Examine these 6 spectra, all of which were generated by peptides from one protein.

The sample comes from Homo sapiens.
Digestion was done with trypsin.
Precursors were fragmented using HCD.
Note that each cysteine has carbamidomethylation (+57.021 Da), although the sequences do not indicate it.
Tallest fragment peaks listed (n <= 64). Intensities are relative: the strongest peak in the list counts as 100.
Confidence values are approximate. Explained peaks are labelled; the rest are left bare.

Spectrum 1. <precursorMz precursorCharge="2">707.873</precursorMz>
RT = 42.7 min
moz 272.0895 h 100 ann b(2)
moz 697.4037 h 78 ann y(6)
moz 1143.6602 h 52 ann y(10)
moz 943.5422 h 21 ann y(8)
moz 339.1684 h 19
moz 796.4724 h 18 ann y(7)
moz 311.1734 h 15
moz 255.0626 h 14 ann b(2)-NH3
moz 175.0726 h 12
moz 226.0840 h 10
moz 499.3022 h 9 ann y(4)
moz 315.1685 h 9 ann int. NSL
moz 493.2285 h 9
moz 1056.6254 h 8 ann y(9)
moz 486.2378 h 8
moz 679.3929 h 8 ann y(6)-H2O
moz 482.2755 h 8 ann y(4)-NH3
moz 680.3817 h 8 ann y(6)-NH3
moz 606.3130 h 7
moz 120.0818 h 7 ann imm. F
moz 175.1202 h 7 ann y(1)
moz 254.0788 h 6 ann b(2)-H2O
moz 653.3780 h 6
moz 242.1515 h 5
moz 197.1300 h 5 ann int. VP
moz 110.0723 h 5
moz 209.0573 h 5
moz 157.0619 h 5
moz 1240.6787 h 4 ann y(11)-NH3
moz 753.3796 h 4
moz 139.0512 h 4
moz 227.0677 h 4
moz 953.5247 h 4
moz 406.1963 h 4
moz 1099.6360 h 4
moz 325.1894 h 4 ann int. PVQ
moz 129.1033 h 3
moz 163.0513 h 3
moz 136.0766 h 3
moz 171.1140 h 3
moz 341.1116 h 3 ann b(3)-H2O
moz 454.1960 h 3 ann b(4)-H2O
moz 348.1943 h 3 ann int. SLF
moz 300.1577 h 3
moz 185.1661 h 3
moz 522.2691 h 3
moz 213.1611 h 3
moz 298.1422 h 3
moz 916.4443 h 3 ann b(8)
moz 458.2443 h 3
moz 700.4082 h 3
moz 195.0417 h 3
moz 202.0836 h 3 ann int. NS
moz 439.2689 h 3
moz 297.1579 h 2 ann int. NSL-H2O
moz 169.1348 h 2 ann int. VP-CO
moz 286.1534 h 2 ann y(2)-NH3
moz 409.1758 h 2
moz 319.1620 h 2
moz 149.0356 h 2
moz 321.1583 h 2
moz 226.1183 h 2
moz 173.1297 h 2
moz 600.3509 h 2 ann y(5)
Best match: [Acetyl]-DNSLFVPTPVQR (99%)

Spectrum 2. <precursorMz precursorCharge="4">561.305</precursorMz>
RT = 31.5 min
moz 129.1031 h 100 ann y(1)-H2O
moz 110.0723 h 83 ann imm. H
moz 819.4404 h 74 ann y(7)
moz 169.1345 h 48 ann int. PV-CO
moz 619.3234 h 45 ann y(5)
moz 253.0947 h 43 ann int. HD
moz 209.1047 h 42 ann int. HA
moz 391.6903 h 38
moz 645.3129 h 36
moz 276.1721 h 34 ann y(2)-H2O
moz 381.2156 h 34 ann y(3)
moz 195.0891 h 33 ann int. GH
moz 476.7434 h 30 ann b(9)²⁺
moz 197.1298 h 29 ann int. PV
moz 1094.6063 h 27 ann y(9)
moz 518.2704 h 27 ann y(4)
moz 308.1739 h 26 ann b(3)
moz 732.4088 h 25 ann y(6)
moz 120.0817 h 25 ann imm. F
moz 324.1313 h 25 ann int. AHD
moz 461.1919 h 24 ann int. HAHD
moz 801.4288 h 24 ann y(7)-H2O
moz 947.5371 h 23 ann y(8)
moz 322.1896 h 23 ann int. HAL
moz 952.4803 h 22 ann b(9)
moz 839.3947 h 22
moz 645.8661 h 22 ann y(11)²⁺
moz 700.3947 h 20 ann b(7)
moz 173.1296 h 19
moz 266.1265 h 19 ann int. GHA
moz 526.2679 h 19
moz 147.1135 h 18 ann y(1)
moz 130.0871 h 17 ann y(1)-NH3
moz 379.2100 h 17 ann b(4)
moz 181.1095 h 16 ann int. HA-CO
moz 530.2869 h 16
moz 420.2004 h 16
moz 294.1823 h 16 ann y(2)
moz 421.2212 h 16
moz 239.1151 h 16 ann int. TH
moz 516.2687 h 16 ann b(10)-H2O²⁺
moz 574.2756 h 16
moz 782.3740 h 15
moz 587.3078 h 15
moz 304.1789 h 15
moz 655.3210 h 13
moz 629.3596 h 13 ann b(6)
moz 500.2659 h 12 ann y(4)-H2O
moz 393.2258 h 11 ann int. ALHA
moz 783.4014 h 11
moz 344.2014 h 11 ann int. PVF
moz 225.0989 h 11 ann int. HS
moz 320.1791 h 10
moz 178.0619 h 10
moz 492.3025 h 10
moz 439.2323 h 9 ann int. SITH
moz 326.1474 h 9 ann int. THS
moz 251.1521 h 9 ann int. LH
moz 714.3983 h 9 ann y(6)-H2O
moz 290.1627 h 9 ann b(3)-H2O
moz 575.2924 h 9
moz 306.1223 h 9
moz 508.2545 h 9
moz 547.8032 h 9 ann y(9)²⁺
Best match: IGHALHAHDPVFKSITHSFK (99%)

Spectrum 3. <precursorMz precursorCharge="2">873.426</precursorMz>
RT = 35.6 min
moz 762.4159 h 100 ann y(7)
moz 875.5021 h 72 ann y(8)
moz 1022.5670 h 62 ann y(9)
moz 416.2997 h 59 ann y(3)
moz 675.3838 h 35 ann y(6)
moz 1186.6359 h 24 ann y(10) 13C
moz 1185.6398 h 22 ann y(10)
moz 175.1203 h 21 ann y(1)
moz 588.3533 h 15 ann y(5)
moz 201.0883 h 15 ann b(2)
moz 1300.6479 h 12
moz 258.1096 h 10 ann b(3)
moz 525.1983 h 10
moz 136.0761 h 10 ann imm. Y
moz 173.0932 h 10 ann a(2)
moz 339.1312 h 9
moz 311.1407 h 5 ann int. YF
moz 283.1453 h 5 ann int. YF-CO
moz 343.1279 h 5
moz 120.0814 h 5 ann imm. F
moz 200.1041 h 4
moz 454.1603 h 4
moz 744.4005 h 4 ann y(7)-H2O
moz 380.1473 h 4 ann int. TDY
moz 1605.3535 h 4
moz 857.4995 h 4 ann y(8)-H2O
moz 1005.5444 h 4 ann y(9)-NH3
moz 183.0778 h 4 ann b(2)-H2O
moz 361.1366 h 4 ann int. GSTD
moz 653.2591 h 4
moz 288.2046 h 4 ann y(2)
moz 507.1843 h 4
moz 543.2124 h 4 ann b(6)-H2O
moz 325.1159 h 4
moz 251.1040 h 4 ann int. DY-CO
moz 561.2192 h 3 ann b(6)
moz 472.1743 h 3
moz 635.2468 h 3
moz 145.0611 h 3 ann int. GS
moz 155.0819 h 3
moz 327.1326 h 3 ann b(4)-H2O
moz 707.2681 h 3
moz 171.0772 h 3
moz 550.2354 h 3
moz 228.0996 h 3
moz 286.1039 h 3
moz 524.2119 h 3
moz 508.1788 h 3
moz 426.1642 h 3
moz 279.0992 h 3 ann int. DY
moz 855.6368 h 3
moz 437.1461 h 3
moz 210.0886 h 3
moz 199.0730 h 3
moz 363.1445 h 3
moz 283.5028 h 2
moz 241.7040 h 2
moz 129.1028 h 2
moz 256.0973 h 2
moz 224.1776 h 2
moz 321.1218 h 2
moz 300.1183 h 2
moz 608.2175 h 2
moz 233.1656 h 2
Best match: AQ[Deamidated]GSTDYFLSSGDKIR (99%)

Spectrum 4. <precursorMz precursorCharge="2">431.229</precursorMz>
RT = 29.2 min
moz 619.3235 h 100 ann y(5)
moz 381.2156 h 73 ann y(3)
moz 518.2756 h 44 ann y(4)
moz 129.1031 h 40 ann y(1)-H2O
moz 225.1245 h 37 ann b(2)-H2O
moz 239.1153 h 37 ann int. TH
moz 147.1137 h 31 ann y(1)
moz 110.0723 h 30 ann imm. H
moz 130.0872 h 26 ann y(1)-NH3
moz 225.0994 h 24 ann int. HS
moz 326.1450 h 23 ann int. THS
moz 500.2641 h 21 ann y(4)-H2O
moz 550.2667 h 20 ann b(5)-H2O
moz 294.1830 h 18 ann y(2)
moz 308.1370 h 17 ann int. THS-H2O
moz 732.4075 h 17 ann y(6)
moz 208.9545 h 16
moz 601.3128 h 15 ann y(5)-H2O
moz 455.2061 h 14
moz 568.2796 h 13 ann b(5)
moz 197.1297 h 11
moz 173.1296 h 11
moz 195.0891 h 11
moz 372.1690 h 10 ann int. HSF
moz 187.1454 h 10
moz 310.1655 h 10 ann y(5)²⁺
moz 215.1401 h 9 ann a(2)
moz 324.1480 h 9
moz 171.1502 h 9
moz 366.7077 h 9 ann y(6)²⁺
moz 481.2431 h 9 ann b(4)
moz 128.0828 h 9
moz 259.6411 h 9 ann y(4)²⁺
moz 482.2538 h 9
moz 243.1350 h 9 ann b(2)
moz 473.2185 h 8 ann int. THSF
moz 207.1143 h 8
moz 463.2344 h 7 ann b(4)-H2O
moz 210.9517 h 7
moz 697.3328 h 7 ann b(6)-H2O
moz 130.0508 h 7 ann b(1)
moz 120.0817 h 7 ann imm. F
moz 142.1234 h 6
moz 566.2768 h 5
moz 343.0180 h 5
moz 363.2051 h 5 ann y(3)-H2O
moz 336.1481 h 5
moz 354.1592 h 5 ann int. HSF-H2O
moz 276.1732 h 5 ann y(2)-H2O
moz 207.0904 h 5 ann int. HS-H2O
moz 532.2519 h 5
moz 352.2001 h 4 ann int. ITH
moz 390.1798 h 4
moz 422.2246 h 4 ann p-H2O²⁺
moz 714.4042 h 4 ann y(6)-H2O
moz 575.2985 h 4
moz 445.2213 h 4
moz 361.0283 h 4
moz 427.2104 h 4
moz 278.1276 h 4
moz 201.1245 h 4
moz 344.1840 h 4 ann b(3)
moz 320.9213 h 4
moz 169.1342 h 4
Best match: [Acetyl]-SITHSFK (99%)

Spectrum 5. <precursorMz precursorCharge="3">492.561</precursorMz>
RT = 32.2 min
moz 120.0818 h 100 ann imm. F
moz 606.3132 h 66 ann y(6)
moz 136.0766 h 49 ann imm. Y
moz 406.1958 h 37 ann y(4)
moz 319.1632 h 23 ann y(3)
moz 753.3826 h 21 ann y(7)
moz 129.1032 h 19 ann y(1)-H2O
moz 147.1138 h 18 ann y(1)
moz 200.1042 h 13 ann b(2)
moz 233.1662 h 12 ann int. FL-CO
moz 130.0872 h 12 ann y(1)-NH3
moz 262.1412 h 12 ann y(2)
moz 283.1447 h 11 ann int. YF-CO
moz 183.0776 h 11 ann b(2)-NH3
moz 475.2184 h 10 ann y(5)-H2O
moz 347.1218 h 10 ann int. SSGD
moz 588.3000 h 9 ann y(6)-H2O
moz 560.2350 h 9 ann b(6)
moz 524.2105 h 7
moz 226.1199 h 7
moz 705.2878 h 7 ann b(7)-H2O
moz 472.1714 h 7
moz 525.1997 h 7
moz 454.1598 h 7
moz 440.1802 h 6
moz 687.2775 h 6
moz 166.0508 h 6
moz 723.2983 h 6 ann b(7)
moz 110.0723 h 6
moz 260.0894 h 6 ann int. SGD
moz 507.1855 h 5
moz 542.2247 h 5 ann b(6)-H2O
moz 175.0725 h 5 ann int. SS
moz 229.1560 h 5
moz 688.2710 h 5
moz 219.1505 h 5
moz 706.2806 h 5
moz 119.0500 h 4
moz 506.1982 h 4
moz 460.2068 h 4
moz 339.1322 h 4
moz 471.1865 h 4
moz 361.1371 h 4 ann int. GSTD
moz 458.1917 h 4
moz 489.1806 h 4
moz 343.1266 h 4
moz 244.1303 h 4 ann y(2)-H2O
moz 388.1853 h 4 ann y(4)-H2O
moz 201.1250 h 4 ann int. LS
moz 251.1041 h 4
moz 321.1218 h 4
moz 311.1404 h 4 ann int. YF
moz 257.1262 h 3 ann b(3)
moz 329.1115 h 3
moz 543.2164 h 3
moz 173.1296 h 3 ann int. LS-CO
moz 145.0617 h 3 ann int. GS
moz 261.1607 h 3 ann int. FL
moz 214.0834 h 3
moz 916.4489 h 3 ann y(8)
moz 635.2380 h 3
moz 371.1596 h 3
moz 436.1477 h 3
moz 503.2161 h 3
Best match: AQGSTDYFLSSGDK (99%)

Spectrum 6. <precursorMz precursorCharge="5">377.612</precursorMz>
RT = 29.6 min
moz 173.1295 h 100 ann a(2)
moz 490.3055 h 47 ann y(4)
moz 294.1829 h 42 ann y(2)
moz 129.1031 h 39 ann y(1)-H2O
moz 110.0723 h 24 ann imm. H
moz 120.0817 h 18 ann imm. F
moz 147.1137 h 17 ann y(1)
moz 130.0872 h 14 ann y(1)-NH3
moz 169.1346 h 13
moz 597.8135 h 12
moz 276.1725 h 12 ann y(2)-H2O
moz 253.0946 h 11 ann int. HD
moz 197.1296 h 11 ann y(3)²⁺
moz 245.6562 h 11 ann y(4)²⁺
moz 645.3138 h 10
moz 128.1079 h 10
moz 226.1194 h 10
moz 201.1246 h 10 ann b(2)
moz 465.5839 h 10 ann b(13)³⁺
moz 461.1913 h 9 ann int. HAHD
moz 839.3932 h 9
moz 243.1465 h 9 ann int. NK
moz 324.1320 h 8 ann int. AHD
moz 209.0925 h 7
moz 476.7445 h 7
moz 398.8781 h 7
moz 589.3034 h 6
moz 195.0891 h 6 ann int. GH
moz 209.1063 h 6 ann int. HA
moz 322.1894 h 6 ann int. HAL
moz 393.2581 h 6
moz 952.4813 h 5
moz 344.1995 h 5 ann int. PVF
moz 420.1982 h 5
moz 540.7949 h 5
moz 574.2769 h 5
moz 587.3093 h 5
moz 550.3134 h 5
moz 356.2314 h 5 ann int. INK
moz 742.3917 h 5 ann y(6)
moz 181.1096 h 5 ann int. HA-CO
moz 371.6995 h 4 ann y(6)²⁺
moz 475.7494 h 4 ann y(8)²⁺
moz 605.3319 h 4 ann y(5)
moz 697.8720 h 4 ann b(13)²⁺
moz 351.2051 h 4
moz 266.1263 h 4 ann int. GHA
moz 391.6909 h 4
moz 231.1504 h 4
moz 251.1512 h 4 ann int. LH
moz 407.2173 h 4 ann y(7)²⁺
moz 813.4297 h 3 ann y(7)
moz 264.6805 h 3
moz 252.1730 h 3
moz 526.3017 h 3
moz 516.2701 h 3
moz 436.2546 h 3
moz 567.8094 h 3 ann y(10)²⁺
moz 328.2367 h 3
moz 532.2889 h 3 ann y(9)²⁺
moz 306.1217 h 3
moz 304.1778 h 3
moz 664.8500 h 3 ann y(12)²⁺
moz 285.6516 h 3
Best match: SINKIGHALHAHDPVFK (99%)

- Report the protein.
  Phytanoyl-CoA dioxygenase domain-containing protein 1 (PHYHD1, Q5SRE7).

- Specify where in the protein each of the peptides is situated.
  AQGSTDYFLSSGDK (63-76), AQGSTDYFLSSGDKIR (63-78), SINKIGHALHAHDPVFK (99-115), IGHALHAHDPVFKSITHSFK (103-122), SITHSFK (116-122), DNSLFVPTPVQR (223-234).

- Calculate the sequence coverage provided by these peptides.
  The covered part amounts to 52 of 291 residues (18%).